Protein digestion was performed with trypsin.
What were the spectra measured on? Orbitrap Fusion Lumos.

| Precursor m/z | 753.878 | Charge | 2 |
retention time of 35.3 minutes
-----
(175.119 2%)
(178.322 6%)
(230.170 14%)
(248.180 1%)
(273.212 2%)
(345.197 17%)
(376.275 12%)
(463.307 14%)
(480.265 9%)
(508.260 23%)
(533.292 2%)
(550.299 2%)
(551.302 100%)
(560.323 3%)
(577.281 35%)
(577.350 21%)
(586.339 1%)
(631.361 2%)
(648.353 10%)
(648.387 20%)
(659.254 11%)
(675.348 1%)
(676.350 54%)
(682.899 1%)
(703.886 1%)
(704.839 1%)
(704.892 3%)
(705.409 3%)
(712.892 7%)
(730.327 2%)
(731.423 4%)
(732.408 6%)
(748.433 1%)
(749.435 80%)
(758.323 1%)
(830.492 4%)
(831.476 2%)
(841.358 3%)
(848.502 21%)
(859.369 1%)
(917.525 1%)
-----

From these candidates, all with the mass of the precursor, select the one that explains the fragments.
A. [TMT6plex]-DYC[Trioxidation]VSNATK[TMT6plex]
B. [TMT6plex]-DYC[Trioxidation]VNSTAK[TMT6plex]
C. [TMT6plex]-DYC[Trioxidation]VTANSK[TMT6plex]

Best fit: C
How many b and y ions match? 7 for A, 7 for B and 11 for C.

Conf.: highly likely
Fragment matches:
749.44 → y5
508.26 → b2
577.35 → y3
848.50 → y6
648.39 → y4
345.20 → b1
230.17 → cleaved tag
463.31 → y2
376.28 → y1
659.25 → b3
480.27 → a2
732.41 → y5-NH3
731.42 → y5-H2O
830.49 → y6-H2O
841.36 → b5-H2O
560.32 → y3-NH3
831.48 → y6-NH3
631.36 → y4-NH3
730.33 → a4
859.37 → b5
758.32 → b4